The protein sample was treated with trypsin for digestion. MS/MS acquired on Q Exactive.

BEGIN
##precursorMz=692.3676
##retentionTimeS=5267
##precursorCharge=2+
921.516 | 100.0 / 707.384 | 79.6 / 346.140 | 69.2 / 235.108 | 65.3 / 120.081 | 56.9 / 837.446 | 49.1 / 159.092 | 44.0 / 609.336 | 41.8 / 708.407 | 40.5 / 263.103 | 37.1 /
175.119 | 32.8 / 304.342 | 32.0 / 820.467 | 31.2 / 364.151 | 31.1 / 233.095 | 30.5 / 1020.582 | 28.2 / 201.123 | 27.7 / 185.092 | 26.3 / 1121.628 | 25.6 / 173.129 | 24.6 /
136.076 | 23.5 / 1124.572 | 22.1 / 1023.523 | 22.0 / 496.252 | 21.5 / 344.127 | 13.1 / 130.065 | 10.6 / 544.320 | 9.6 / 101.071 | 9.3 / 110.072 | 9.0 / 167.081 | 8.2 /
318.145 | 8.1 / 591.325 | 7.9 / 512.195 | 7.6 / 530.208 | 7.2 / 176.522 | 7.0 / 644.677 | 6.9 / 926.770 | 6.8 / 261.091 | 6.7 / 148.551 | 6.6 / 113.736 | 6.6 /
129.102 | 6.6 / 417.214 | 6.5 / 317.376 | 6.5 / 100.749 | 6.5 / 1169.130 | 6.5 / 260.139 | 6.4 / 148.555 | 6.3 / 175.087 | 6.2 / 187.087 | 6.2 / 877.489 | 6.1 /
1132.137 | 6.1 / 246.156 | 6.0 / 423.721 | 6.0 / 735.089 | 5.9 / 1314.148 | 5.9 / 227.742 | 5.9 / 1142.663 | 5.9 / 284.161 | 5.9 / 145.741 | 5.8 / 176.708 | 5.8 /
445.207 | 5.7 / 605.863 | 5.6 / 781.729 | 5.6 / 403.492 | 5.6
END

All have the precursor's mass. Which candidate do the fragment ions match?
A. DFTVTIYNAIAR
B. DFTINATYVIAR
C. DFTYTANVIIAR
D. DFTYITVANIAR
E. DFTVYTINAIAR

The answer is A, DFTVTIYNAIAR. Matches (b and y ions) = 10 for A, 6 for B, 6 for C, 7 for D and 8 for E.

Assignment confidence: near certain
Peak annotations: 120.08 (imm F), 136.08 (imm Y), 173.13 (TV-CO internal), 175.12 (y1), 201.12 (TV internal), 235.11 (a2), 246.16 (y2), 263.10 (b2), 346.14 (b3-H2O), 364.15 (b3), 445.21 (b4-H2O), 544.32 (y5), 707.38 (y6), 820.47 (y7), 921.52 (y8), 1020.58 (y9), 1121.63 (y10)
Another precursor seems to contribute: EMTWEVLSFSR, 2+, precursor 692.83. Ions: 261.09 (b2), 496.25 (y4), 609.34 (y5), 708.41 (y6), 837.45 (y7), 1023.52 (y8), 1124.57 (y9)